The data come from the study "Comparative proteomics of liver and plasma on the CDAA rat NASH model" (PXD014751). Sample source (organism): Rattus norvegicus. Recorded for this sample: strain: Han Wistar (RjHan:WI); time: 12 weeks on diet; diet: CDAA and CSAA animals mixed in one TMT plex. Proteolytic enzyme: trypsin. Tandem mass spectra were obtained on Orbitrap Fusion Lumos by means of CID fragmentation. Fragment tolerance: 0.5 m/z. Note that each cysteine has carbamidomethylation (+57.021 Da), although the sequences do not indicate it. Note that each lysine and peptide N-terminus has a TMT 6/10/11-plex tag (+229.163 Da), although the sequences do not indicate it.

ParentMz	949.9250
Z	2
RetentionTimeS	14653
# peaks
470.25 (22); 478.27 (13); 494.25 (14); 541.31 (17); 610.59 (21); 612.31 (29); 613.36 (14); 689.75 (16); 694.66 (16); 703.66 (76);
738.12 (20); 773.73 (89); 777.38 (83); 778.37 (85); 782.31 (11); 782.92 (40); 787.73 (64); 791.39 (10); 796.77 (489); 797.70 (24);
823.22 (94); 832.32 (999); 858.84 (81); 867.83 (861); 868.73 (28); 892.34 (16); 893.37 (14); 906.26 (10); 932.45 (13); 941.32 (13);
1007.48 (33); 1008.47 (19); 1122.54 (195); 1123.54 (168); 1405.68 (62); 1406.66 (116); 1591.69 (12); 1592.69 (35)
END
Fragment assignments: y4 = 494.25, y6 +PW = 777.38, b7 = 1007.48, b8 +D = 1122.54, b10 +PW = 1405.68, b11 +W = 1591.69, b7 13C = 1008.47, b8 13C = 1123.54
Putative IDs: {"M[+15.9949]TPTDDTDPWWAAF": "very likely, 90%"}
PTMs: oxidation on M1
Precursor error: -2.2 ppm
Matched intensity: 15%
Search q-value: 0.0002
Precursor neutral mass: 1897.835 Da
Termini: one end was not made by the enzyme
Residues the ladder does not order: M1-T7, P9-W10, A12-F14